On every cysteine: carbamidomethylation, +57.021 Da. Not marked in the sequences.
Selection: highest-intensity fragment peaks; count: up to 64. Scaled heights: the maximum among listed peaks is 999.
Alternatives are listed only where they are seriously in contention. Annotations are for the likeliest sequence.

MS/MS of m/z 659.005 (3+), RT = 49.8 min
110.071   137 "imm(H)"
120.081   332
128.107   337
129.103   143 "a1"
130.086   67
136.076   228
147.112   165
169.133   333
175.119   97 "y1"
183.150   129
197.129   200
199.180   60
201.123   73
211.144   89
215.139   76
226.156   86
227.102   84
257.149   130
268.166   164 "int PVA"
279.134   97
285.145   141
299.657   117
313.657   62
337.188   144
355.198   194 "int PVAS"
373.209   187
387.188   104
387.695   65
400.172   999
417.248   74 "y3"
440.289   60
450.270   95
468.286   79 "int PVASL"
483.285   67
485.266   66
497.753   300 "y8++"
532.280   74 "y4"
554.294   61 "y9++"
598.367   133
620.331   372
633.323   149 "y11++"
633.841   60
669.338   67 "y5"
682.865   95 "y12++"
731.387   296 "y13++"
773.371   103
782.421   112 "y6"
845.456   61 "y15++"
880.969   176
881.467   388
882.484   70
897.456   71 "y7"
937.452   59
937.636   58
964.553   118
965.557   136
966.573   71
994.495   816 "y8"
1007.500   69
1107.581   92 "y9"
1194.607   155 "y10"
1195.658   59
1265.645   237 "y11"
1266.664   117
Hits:
1. [Carbamyl]-LEDIPVASLPDLHDIER | confident
Mods: carbamylation on the N-terminus | Protein: Thyroglobulin (TG, P01266) | Residues: 1372-1388 | Protein's organism: Homo sapiens | Stretches of unproven order: L1-E2, D3-I4, I15-E16

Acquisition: organism=Homo sapiens. Peptides were generated by digestion with trypsin. Fragmentation used: HCD.